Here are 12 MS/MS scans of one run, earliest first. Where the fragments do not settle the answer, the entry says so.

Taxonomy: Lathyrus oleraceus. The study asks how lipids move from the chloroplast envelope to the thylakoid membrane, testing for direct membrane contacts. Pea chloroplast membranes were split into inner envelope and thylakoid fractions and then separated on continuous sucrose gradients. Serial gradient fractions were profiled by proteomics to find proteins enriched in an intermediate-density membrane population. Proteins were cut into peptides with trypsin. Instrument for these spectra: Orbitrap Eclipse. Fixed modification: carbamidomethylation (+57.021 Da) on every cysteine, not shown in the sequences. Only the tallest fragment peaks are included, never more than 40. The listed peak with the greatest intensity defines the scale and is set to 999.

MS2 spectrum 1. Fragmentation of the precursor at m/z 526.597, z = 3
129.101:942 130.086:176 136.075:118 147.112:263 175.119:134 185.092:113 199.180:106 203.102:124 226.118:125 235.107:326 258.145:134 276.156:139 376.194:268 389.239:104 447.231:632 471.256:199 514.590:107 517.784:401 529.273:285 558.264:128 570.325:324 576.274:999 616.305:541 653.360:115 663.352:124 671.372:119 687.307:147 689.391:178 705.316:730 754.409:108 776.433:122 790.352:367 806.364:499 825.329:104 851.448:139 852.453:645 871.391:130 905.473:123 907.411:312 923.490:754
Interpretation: unknown

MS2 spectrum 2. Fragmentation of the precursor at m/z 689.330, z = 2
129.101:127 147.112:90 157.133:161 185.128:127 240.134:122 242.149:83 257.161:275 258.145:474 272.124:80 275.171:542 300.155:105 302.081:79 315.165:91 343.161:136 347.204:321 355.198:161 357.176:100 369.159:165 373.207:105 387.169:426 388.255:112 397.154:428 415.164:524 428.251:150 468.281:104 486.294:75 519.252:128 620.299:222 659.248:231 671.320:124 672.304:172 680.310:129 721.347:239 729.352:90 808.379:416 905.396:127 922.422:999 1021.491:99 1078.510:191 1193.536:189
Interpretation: no peptide assigned

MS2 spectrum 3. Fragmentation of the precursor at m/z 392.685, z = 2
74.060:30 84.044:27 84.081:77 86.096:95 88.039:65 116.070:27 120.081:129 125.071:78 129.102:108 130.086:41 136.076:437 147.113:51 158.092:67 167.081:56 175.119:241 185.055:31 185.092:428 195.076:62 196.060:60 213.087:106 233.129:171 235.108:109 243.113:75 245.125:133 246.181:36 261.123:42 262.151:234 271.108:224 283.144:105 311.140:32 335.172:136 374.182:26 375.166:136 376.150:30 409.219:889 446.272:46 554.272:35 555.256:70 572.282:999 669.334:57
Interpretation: none found

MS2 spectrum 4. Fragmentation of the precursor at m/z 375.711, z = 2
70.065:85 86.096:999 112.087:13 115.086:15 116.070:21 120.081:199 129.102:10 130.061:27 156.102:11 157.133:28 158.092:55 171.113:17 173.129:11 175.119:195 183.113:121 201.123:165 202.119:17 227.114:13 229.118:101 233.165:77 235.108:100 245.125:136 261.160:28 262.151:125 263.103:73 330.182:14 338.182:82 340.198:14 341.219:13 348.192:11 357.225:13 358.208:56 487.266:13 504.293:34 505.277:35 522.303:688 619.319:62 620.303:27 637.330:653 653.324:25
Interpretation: no reliable match

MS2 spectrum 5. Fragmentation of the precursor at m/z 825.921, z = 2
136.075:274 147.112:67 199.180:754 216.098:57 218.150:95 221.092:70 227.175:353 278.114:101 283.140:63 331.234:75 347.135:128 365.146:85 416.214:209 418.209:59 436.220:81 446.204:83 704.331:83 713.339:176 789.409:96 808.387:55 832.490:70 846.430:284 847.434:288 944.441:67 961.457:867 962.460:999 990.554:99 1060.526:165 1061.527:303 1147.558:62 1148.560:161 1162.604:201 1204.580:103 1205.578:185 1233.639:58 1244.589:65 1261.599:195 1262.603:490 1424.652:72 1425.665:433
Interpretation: none found

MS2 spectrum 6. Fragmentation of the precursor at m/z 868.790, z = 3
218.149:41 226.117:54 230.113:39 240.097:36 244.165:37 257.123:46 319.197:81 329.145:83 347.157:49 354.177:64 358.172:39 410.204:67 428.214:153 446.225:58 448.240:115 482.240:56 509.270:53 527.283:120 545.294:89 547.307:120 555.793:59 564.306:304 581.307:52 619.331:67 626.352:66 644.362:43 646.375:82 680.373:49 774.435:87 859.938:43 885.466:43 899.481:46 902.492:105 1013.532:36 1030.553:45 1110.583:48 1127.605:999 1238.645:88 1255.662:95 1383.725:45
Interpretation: no confident match
Some peaks fit a peptide that may have been co-isolated: STGTVVVTTATTTQQPQQQVVETAK [z=3] - y2+ at 218.149, y3+ at 319.197, b4+ at 347.157, b5+ at 446.225, y4+ at 448.240, b6+ at 545.294, y5+ at 547.307, b7+ at 644.362, y6+ at 646.375, y7+ at 774.435, y8+ at 902.492, y9+ at 1030.553, y10+ at 1127.605, y11+ at 1255.662, y12+ at 1383.725

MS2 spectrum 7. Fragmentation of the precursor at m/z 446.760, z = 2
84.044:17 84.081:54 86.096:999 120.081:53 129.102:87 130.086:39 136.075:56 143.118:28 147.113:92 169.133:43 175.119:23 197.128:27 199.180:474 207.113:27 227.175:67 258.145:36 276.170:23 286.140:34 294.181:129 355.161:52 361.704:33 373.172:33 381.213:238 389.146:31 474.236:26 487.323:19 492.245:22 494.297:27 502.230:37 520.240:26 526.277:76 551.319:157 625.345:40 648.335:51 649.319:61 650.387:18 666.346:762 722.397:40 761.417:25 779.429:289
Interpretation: LIYNELK (confidence 0.50)
Explained peaks: immonium E-H2O at 84.044, immonium K-NH3 at 84.081, immonium L/I at 86.096, y1-H2O+ at 129.102, y1-NH3+ at 130.086, immonium Y at 136.075, y1+ at 147.113, a2+ at 199.180, b2+ at 227.175, y6-H2O++ at 381.213, int. IYNE at 520.240, y5-H2O+ at 648.335, y5-NH3+ at 649.319, y5+ at 666.346, y6-H2O+ at 761.417, y6+ at 779.429

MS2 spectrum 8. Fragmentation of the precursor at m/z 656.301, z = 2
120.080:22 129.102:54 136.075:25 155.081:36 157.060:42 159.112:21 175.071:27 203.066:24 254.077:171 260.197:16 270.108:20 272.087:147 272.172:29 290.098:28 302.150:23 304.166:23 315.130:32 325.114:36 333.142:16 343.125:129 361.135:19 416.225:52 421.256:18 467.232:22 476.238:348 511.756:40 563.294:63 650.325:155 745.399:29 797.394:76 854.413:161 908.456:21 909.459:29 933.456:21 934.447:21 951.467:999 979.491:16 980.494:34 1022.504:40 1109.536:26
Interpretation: no confident match

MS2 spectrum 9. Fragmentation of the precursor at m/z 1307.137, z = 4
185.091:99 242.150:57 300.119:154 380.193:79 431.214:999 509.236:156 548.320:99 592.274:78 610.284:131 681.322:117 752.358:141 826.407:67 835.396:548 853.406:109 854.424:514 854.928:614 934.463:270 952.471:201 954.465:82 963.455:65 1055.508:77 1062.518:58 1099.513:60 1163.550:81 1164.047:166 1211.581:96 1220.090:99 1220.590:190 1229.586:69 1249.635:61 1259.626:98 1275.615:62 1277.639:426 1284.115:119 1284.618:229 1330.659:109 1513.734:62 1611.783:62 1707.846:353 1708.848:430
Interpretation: no peptide assigned

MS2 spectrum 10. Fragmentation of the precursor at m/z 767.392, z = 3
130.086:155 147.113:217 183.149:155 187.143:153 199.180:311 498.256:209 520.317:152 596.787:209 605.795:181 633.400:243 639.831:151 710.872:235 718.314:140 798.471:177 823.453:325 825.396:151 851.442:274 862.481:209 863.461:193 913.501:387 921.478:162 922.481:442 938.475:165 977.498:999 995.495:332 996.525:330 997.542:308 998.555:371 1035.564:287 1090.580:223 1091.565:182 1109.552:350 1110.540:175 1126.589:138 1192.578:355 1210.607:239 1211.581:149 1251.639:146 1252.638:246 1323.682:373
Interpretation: unassigned

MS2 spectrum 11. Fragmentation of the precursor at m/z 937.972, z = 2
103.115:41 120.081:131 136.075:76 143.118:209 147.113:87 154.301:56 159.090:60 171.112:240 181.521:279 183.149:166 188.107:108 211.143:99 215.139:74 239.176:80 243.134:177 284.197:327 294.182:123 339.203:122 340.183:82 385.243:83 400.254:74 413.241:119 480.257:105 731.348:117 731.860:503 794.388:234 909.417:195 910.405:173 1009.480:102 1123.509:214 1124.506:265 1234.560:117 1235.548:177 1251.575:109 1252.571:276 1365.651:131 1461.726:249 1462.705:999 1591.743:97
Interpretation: EIGIPIFEASDLEQGEK (confidence 0.90)
Formula: C83H131N19O30; Calculated mass: 1873.9309 Da; Backbone bonds with an ion: 5 of 16
Explained peaks: immonium F at 120.081, y1+ at 147.113, int. IP-CO at 183.149, int. IP at 211.143, a2+ at 215.139, b2+ at 243.134, a4+ at 385.243, b4+ at 413.241, y13++ at 731.860, y11-H2O+ at 1234.560, y11-NH3+ at 1235.548, y11+ at 1252.571, y12+ at 1365.651, y13+ at 1462.705
Likely co-fragmented peptide: AVIEPIQDVDGQEWFK [z=2] - b2+ at 171.112, b3+ at 284.197, y2+ at 294.182, y3+ at 480.257, y6+ at 794.388, y7+ at 909.417, y9+ at 1123.509

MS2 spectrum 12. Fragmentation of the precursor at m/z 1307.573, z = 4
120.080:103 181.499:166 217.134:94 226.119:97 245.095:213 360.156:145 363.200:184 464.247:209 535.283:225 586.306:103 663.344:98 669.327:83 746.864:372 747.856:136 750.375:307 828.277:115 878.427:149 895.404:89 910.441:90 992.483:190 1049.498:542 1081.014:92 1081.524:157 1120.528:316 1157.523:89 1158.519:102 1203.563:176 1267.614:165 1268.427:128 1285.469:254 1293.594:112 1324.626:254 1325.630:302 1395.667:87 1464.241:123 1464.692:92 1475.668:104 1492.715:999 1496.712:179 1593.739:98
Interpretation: none found